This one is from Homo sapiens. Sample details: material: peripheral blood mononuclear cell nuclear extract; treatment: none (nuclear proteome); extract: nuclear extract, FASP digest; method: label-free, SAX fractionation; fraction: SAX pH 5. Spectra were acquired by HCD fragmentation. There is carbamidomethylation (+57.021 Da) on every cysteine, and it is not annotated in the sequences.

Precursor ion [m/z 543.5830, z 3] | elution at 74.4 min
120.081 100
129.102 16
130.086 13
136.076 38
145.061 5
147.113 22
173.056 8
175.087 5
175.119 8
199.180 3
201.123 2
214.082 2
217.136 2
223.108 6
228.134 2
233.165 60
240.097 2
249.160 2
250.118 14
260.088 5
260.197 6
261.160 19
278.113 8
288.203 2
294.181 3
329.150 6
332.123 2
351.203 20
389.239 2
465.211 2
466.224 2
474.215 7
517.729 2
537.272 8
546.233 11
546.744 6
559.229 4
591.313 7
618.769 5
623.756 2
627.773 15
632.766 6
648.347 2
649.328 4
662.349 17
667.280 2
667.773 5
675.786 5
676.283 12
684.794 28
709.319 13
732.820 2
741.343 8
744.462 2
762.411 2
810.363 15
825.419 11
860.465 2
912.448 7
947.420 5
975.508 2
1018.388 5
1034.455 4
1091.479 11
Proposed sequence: FLNYGSHTGDADGFK - near certain
Chemical formula: C73H101N19O24 | Calculated mass: 1627.7267 Da | Error: +0.3 ppm | Organism: Homo sapiens
Annotation:
F immonium 120.081
y1-H2O 129.102
y1-NH3 130.086
Y immonium 136.076
internal-GS 145.061
y1 147.113
internal-GD 173.056
internal-LN 228.134
a2 233.165
internal-NY-CO 250.118
b2 261.160
internal-NY 278.113
y2 294.181
y3 351.203
y9-H2O(2+) 465.211
y4 466.224
y9(2+) 474.215
y10(2+) 517.729
y5 537.272
b10(2+) 546.744
y12-H2O(2+) 618.769
y12(2+) 627.773
y13-H2O(2+) 675.786
y13-NH3(2+) 676.283
y13(2+) 684.794
y7 709.319
b14-H2O(2+) 732.820
y14(2+) 741.343
y8 810.363
y9 947.420
y10 1034.455
y11 1091.479